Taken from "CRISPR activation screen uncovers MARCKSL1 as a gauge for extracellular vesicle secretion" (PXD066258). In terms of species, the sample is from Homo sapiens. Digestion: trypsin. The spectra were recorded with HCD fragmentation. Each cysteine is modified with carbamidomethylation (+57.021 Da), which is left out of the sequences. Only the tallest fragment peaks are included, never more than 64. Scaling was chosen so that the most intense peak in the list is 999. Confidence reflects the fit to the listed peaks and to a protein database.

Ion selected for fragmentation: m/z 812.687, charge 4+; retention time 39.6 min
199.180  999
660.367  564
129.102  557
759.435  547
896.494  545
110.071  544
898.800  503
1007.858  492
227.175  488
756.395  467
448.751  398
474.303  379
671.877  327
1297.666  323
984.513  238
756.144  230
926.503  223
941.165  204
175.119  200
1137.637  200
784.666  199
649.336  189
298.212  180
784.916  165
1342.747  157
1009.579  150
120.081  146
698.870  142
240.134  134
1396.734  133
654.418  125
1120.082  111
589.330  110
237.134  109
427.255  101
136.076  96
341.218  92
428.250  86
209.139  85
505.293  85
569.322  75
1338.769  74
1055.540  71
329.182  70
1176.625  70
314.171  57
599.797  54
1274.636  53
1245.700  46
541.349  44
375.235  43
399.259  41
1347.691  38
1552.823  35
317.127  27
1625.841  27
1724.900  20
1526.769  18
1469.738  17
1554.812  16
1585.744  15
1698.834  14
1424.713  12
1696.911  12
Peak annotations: a2 = 199.18; y6 = 660.37; y7 = 759.44; y8 = 896.49; Imm-H = 110.07; y28(3+) = 1007.86; b2 = 227.18; y28(4+) iso1 = 756.40; y8(2+) = 448.75; y4 = 474.30; y12 = 1297.67; y28(4+) = 756.14; b17(2+) = 926.50; y26(3+) = 941.17; y1 = 175.12; y11 = 1137.64; y12(2+) = 649.34; b3 = 298.21; y9 = 1009.58; y13(2+) = 698.87; y13 = 1396.73; b6 = 654.42; b21(2+) = 1120.08; y5 = 589.33; internal HV = 237.13; b4 = 427.26; internal AEKV = 428.25; internal HV-CO = 209.14; y9(2+) = 505.29; y11(2+) = 569.32; y20(2+) = 1055.54; internal AEK = 329.18; b22(2+) = 1176.63; internal IAE = 314.17; y3 = 375.24; a4 = 399.26; y15 = 1552.82; internal VCG = 317.13
Top candidate: LIAEKVQAERPDTMLGVVCGALHVADVSLR
Estimated probability: 99%
Molecular formula: C140H239N41O43S2
Theoretical neutral mass: 3246.7217 Da
Species: Homo sapiens